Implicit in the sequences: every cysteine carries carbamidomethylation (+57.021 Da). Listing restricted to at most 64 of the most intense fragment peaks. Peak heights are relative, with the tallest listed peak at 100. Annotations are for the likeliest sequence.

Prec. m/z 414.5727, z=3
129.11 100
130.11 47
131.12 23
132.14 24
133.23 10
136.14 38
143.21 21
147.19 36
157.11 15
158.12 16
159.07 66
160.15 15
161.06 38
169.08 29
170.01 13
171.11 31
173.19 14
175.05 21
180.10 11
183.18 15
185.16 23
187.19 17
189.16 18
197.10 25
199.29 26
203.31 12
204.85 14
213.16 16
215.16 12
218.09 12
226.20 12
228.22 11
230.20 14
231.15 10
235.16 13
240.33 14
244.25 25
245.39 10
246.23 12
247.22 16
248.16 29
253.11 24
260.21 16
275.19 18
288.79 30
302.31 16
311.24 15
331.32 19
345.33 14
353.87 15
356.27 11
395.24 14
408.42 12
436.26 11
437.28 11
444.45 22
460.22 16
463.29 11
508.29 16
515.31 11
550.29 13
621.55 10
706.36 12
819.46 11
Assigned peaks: 147.19 is y1 +K, 248.16 is y2 +T, 395.24 is y3 +M(ox), 508.29 is y4 +I, 460.22 is y8^2, 436.26 is b4, 550.29 is b5 +N, 129.11 is y1-18, 311.24 is y5^2 or b6^2
Sequence: HKGINALIM(ox)TK (0.99)
Modified residues: oxidation on M9 | Molecular formula: C54H96N16O15S | Calculated mass: 1240.6962 Da | Precursor mass error: +0.1 ppm | Bond coverage: 7 of 10 | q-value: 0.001

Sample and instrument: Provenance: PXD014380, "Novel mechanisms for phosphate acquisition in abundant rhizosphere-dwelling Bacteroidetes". The sample material stems from Flavobacterium sp. 316. Recorded for this sample: strain: DSM2064 (UW101); treatment: phosphate replete; dose: 1.4 mM KH2PO4; medium: Minimal A medium with glucose. Peptides were generated by digestion with trypsin. The instrument used was Orbitrap Fusion ETD. MS2 resolution: low (0.5 m/z tolerance).